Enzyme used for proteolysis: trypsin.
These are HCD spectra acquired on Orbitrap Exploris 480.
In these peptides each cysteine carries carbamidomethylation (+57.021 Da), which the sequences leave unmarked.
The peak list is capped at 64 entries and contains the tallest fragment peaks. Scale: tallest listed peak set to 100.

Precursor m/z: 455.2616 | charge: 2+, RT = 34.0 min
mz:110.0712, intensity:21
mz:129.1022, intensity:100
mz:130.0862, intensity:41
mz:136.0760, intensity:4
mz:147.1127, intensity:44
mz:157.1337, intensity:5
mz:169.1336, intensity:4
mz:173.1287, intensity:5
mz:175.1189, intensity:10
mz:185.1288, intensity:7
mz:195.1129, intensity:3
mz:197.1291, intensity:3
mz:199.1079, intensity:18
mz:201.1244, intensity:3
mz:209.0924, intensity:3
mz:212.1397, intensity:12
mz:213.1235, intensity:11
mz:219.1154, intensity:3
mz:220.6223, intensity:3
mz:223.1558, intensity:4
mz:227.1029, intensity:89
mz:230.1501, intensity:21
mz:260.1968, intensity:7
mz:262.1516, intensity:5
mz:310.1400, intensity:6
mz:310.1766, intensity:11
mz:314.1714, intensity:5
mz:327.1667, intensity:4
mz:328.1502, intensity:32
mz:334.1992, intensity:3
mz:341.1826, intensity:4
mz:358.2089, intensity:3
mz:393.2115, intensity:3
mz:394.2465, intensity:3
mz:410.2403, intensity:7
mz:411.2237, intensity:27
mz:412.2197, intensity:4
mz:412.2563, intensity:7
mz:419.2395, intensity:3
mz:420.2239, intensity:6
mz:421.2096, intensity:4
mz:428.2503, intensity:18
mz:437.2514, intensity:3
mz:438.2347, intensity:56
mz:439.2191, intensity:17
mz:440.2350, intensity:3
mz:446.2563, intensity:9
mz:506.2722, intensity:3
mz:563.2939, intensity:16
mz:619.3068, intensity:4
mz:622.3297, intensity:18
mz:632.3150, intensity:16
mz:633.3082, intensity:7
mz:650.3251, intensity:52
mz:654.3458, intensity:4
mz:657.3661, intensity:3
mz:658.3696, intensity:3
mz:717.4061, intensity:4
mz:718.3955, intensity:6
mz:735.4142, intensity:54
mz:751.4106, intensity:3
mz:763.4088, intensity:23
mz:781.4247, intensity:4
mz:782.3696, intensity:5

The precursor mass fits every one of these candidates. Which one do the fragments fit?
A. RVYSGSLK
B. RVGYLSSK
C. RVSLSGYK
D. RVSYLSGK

Candidate A.

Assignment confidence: 99%
Identified fragments: 129.1022: y1-H2O, 130.0862: y1-NH3, 136.0760: immonium Y, 147.1127: y1, 260.1968: y2, 419.2395: b3, 446.2563: precursor-H2O 2+, 506.2722: b4, 563.2939: b5, 622.3297: a6, 632.3150: b6-H2O, 650.3251: b6, 654.3458: y6, 735.4142: a7, 763.4088: b7